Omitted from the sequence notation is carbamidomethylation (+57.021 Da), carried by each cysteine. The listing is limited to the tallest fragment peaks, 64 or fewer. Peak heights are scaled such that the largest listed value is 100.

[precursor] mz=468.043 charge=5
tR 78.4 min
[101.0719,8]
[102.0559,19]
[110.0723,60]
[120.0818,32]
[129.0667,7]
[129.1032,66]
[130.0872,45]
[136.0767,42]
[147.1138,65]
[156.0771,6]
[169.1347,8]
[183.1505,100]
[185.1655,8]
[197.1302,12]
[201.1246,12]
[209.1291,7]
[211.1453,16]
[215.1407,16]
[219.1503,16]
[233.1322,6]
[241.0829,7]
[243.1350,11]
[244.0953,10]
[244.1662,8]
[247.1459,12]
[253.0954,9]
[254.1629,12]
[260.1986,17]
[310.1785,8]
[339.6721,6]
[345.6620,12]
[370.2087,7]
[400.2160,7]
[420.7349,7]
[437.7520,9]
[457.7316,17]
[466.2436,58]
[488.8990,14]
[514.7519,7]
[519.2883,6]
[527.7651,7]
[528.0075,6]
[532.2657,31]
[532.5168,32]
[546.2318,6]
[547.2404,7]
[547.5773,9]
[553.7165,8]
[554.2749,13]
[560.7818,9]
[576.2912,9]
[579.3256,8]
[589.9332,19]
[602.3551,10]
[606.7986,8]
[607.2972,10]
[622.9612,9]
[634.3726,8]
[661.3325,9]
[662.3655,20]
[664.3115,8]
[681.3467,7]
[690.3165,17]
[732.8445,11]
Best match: PIPRPDPVHN[+0.9840]NEETHDQVLK
P(correct): 70%
Also possible: PIPRPDPVHNN[+0.9840]EETHDQVLK [25%]
These differ only in where the modification sits.
Species: Homo sapiens; Neutral mass: 2335.179 Da
What each peak is for the leading candidate: 101.0719: imm. Q | 102.0559: imm. E | 110.0723: imm. H | 129.1032: y(1)-H2O | 130.0872: y(1)-NH3 | 147.1138: y(1) | 183.1505: a(2) | 211.1453: b(2) | 244.1662: y(4)++ | 247.1459: y(6)+++ | 260.1986: y(2) | 370.2087: y(6)++ | 420.7349: y(7)++ | 466.2436: internal-PRPD | 488.8990: y(12)+++ | 554.2749: y(14)+++ | 602.3551: y(5) | 606.7986: y(10)++ | 607.2972: y(10)++ M+1 | 662.3655: internal-PRPDPV | 664.3115: y(11)++ | 732.8445: y(12)++

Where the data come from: Sample origin: Homo sapiens. Sample conditions: material: colorectal tissue, microdissected cells (FFPE); clinical group: adenoma. Peptides were generated by digestion with trypsin. Precursors were fragmented using HCD.